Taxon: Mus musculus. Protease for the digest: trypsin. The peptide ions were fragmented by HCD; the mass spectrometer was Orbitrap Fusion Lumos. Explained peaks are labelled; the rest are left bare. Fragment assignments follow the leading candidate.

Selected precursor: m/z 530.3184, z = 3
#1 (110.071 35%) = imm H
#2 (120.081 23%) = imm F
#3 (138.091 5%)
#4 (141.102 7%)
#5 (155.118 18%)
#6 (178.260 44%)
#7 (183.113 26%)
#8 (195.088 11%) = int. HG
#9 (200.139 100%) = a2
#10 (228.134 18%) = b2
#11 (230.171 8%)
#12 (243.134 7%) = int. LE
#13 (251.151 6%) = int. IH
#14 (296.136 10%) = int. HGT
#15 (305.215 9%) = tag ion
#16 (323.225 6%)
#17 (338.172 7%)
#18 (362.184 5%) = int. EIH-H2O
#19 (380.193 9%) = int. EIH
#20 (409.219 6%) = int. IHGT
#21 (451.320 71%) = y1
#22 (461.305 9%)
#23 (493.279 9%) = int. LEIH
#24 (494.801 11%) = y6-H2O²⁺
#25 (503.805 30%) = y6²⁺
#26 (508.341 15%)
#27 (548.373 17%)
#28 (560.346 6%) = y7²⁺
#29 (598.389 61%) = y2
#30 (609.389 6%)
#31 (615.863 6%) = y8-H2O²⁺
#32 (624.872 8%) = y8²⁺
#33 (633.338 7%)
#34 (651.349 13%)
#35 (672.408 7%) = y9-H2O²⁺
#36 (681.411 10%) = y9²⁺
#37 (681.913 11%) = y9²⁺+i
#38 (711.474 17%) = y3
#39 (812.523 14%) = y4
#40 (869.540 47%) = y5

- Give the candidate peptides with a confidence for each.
  NLLEIHGTLFK[TMTpro]
Confidence: near certain
Next best: nothing close

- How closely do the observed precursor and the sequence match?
  Using the theoretical m/z of 530.3176, one obtains an error of +1.5 ppm.

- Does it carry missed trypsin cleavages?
  None present.